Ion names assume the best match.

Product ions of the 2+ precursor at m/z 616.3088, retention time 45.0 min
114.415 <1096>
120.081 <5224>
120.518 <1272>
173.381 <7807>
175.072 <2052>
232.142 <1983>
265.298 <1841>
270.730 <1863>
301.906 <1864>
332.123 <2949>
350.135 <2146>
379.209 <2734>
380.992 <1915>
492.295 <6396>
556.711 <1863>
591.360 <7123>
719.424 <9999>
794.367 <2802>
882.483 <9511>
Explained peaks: F immonium (120.08) | a2 (175.07) | y2 (232.14) | b3-H2O (332.12) | b3 (350.14) | y3 (379.21) | y4 (492.30) | y5 (591.36) | y6 (719.42) | y7 (882.48)
ID: DSFYQVIFGR 0.99
PTMs: none; Chemical formula: C58H82N14O16; Calculated monoisotopic mass: 1230.6033 Da; Matched intensity: 69%; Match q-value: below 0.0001; Observed mass: 1230.603 Da; Residues whose order the peaks leave open: D1-F3, G9-R10

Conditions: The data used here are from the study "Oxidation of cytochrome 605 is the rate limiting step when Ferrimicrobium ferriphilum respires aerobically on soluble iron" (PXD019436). Sample source (organism): Ferrimicrobium acidiphilum DSM 19497. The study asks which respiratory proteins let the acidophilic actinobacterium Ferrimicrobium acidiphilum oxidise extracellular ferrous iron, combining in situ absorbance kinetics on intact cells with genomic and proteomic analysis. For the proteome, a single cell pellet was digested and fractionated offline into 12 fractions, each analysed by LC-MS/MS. Sample conditions: strain: DSM 19497; material: cells. Cleaved with trypsin. Instrument: Orbitrap Fusion (fragmentation by HCD).